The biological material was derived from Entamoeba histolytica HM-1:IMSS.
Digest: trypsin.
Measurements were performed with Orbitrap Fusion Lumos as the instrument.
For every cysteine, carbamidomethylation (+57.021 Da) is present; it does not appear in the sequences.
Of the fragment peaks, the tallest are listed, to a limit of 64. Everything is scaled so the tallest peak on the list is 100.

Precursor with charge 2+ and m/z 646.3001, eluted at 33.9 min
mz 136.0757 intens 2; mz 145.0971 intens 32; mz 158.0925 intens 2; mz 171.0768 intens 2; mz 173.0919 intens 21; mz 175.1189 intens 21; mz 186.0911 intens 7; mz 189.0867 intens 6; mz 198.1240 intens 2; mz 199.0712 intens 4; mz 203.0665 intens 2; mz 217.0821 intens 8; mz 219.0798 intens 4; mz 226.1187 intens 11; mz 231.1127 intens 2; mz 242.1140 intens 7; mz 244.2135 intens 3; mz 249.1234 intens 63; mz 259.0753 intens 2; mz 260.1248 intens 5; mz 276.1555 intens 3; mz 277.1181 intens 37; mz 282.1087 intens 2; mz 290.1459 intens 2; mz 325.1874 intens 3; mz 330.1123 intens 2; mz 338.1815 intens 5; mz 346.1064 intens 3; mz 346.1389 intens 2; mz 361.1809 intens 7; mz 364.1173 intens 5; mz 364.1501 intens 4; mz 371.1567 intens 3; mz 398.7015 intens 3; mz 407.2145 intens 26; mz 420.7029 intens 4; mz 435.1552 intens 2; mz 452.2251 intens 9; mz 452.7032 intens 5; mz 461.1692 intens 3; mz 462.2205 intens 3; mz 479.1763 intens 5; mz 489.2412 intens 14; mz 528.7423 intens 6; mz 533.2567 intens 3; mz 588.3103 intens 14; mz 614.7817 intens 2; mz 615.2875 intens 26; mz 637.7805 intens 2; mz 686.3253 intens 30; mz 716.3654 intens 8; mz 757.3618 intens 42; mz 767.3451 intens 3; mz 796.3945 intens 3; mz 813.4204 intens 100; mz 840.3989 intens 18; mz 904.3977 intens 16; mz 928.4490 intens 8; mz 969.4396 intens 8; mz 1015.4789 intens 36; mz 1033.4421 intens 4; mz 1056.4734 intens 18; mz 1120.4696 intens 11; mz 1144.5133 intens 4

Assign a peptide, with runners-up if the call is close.
1. FESDPQVQADR [0.99]

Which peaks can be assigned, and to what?
158.0925: y1-17 | 175.1189: y1 | 189.0867: int ES-28 | 198.1240: int PQ-28 | 199.0712: int ES-18 | 203.0665: int SD | 217.0821: int ES | 226.1187: int PQ | 249.1234: a2 | 277.1181: b2 | 290.1459: y2 | 325.1874: int PQV | 346.1389: b3-18 | 361.1809: y3 | 364.1501: b3 | 398.7015: y7-17^2 | 407.2145: y7^2 | 461.1692: b4-18 | 479.1763: b4 | 489.2412: y4 | 588.3103: y5 | 637.7805: parent-17^2 | 716.3654: y6 | 796.3945: y7-17 | 813.4204: y7 | 928.4490: y8 | 1015.4789: y9 | 1144.5133: y10

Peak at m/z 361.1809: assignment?
It is y3 at m/z 361.1809: the last 3 residues (ADR), charge 1+.

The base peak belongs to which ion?
The ion at m/z 813.4204 is y7, corresponding to the last 7 residues (PQVQADR), charge 1+.